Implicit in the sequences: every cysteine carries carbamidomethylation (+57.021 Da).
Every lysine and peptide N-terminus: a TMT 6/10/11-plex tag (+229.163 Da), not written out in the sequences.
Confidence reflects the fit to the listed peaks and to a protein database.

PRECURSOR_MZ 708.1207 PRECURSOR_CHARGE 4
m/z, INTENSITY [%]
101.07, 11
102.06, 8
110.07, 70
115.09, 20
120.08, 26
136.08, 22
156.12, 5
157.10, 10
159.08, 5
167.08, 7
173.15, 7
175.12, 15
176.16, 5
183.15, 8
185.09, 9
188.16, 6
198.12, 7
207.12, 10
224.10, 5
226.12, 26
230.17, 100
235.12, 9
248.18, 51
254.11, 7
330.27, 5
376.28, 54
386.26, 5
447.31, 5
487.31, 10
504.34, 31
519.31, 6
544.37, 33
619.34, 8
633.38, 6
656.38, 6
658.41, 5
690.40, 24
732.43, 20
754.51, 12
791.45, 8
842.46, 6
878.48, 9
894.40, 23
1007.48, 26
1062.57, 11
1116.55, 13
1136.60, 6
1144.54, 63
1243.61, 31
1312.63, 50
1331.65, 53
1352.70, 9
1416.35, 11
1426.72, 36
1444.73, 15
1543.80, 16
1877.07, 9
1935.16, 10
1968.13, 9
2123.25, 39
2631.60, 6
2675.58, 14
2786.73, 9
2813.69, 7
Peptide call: ENFCNIHVSLVPQPSSTGEQK
ID confidence: 99%
Lower-ranked matches: nothing close
Bonds covered: 11 of 20
From protein: CTP synthase 1 (CTPS1, P17812)
Taxon: Homo sapiens
Neutral mass: 2828.454 Da
Stretches of unproven order: E1-N5, S9-Q13, P14-S15
Interpreted peaks: y1 (376.28); y2 (504.34); y3 (633.38); y4 (690.40); y5 (791.45); y6 (878.48); y8 (1062.57); b5 (894.40); b6 (1007.48); b7 (1144.54); b8 (1243.61); y2-NH3 (487.31); b9-H2O (1312.63); a7 (1116.55); PS-CO internal (157.10); TG internal (159.08); PS-H2O internal (167.08); PS internal (185.09); PQ-CO internal (198.12); PQ internal (226.12); immonium Q (101.07); immonium E (102.06); immonium H (110.07); immonium F (120.08); whole tag (230.17)

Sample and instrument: Sample organism: Homo sapiens. Recorded for this sample: strain: iPSC line with NKX2-1 GFP and SFTPC tdTomato reporters; material: iPSC-derived alveolar epithelial type 2 cells; genotype: doxycycline-inducible KRAS G12D in AAVS1; extract: whole proteome; tmt mix: doxycycline vs vehicle. Digestion of the proteins employed trypsin. Data acquired on Q Exactive HF-X. Note that fragments of known charge are reported as if singly charged.